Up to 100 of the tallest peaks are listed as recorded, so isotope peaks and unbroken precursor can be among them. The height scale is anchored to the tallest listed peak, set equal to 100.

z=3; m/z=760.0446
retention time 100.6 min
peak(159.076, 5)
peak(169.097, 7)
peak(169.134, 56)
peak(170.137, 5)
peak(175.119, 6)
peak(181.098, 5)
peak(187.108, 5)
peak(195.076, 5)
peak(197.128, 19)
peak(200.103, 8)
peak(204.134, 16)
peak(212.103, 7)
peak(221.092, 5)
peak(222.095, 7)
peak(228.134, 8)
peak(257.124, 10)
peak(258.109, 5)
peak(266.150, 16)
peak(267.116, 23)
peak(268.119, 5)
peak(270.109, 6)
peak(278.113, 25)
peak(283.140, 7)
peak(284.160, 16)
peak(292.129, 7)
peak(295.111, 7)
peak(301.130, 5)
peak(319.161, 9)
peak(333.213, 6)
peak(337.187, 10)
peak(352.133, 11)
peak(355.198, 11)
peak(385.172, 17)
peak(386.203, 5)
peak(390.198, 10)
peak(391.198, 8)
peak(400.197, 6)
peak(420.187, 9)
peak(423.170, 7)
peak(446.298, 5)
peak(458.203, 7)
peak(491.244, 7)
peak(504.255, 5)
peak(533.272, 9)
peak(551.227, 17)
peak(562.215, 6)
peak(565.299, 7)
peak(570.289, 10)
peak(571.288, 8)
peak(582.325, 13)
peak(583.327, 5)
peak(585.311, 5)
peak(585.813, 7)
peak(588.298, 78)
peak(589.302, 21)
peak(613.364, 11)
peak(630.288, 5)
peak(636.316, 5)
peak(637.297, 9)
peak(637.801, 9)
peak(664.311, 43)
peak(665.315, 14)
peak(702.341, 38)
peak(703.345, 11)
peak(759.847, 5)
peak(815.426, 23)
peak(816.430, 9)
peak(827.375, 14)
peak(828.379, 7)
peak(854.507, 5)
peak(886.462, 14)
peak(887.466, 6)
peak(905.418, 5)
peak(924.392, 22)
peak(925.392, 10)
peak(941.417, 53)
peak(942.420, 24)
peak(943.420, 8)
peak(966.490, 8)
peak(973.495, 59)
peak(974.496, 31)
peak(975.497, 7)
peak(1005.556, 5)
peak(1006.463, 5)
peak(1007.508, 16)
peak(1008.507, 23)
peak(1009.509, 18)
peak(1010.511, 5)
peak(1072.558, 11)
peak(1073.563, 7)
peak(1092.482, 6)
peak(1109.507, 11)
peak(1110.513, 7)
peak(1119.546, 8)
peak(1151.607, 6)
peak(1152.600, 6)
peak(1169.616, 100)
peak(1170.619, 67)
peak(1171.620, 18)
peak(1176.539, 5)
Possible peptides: {"MYGAQIYNPAPVSALNPTADGK": "almost certain, 99%"}
Calculated mass: 2277.1100 Da
Precursor mass error: +0.9 ppm
Share of listed intensity explained: 83%
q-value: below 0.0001
Protein match: Dimethylglycine dehydrogenase, mitochondrial (dmgdh, A0A8C4DC00)
Species: Dicentrarchus labrax
Order not fixed by the main ion series: M1-Y2, P9-A10, G21-K22
Peak annotations:
- SA internal, 159.076
- PA internal, 169.097
- PV-CO internal, 169.134
- PV-CO internal M+1, 170.137
- y2-NH3, 187.108
- PV internal, 197.128
- AQ internal, 200.103
- y2, 204.134
- NP internal, 212.103
- YG internal, 221.092
- LN internal, 228.134
- GAQ internal, 257.124
- PAP internal, 266.150
- a2, 267.116
- a2 M+1, 268.119
- YN internal, 278.113
- NPA internal, 283.140
- PVS internal, 284.160
- YGA internal, 292.129
- b2, 295.111
- y3, 319.161
- b3, 352.133
- APVS internal, 355.198
- PTAD internal, 385.172
- SALN internal, 386.203
- y4, 390.198
- IYN internal, 391.198
- YGAQ internal, 420.187
- b4, 423.170
- y5, 491.244
- b5, 551.227
- y6-H2O, 570.289
- y6-H2O M+1, 571.288
- PVSALN internal, 582.325
- PVSALN internal M+1, 583.327
- y12++, 585.311
- y12++ M+1, 585.813
- y6, 588.298
- y6 M+1, 589.302
- a6, 636.316
- b6, 664.311
- b6 M+1, 665.315
- y7, 702.341
- y7 M+1, 703.345
- y8, 815.426
- y8 M+1, 816.430
- b7, 827.375
- b7 M+1, 828.379
- y9, 886.462
- y9 M+1, 887.466
- b8-NH3, 924.392
- b8-NH3 M+1, 925.392
- b8, 941.417
- b8 M+1, 942.420
- b8 M+2, 943.420
- y10, 973.495
- y10 M+1, 974.496
- y10 M+2, 975.497
- y11, 1072.558
- y11 M+1, 1073.563
- b10-NH3, 1092.482
- b10, 1109.507
- b10 M+1, 1110.513
- y12-H2O, 1151.607
- y12-H2O M+1, 1152.600
- y12, 1169.616
- y12 M+1, 1170.619
- y12 M+2, 1171.620

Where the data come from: Source organism: Dicentrarchus labrax. The sample: material: liver; time: 85 days of feeding. The protease used was trypsin. These spectra were measured on Q Exactive.